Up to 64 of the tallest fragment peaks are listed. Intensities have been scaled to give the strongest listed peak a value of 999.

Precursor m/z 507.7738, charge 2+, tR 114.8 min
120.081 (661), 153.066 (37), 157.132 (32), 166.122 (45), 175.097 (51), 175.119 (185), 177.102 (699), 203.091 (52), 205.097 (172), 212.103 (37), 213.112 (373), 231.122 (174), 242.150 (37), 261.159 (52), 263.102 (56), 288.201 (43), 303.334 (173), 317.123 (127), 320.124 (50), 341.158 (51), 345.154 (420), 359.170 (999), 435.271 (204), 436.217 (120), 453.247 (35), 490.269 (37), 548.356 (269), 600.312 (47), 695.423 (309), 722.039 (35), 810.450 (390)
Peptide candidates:
  GFDFLFLR [0.99]
Elemental formula: C51H71N11O11; Theoretical neutral mass: 1013.5335 Da; Precursor error: -0.4 ppm; Share of listed intensity explained: 52%; Bonds covered: 6 of 7; Order not fixed by the main ion series: G1-F2
Peak labels:
120.081,imm F
175.119,y1
177.102,a2
205.097,b2
261.159,internal-FL
263.102,internal-FD
288.201,y2
320.124,b3
435.271,y3
548.356,y4
695.423,y5
810.450,y6

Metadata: Protein digestion was performed with trypsin. Analysis was carried out on Q Exactive HF.